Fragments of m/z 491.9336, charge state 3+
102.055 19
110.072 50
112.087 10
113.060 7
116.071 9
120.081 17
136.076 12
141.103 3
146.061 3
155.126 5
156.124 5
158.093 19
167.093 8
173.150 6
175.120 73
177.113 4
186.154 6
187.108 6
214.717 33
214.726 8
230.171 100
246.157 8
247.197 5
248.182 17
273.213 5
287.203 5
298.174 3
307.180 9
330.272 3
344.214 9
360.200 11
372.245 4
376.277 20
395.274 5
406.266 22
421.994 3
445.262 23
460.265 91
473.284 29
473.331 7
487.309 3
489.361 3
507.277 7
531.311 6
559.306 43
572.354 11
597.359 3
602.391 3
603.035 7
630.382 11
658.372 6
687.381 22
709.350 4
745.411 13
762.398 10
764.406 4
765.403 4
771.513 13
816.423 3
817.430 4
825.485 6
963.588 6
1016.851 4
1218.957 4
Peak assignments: 175.120 (y1 +R), 246.157 (y2 +A), 360.200 (y3 +N), 473.284 (y4 +L), 572.354 (y5 +V), 687.381 (y6 +D), 816.423 (y7 +E), 344.214 (b1 +(tmt)-N), 445.262 (b2 +T), 559.306 (b3 +N), 658.372 (b4 +V), 158.093 (y1-NH3), 531.311 (a3), 630.382 (a4), 102.055 (immonium E), 112.087 (immonium R-NH3), 230.171 (whole tag)
Putative peptide: (tmt)-NTNVEDVLNAR
Posterior probability: 99%
Precursor error: +0.2 ppm | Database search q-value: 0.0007 | Protein: Coiled-coil domain-containing protein 43 (CCDC43, Q96MW1) | Location: 167-177 | Protein's organism: Homo sapiens

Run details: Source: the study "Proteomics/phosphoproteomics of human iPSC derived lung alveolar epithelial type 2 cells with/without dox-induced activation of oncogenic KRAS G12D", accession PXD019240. The sample under study is from Homo sapiens. Recorded for this sample: strain: iPSC line with NKX2-1 GFP and SFTPC tdTomato reporters; material: iPSC-derived alveolar epithelial type 2 cells; genotype: doxycycline-inducible KRAS G12D in AAVS1; extract: whole proteome; tmt mix: doxycycline vs vehicle. For digestion, trypsin was used. MS used: Q Exactive HF-X. The peak lists were processed by MaxQuant, which moves fragments of known charge to their 1+ m/z.